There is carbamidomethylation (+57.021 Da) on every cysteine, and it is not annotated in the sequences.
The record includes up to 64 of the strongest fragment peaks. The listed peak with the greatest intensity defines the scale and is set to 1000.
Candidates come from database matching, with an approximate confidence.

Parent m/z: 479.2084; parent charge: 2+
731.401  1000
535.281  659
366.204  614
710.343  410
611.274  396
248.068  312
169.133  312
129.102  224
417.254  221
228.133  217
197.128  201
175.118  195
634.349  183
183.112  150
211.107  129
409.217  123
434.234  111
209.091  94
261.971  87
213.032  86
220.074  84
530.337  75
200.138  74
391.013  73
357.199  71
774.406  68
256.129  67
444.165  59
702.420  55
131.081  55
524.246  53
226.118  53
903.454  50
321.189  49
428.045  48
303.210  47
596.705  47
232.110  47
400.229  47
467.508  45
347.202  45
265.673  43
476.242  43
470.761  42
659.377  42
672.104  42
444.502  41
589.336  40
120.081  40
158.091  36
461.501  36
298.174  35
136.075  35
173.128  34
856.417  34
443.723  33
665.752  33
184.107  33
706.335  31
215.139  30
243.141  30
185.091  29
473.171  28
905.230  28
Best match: SCVSDFSR
Conf.: 99%
Monoisotopic mass: 956.4022 Da
Precursor mass error: +0.1 ppm
Matched intensity: 21%
Backbone bonds with an ion: 5 of 7
Organism: Caenorhabditis elegans
Observed mass: 956.402 Da
Identified fragments: 175.118 (y1); 409.217 (y3); 524.246 (y4); 611.274 (y5); 710.343 (y6); 248.068 (b2); 158.091 (y1-NH3); 220.074 (a2); 120.081 (imm. F)

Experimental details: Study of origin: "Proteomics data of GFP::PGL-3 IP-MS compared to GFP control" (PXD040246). Sample source (organism): Caenorhabditis elegans. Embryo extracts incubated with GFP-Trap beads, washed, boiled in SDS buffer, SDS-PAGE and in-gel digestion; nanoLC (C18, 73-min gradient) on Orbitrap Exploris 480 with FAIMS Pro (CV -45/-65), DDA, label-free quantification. Sample details: material: embryos; treatment: heat stress (26 °C); extract: GFP-Trap immunoprecipitation. Peptides were generated by digestion with trypsin. Note that the data were acquired on Orbitrap Exploris 480 with HCD fragmentation.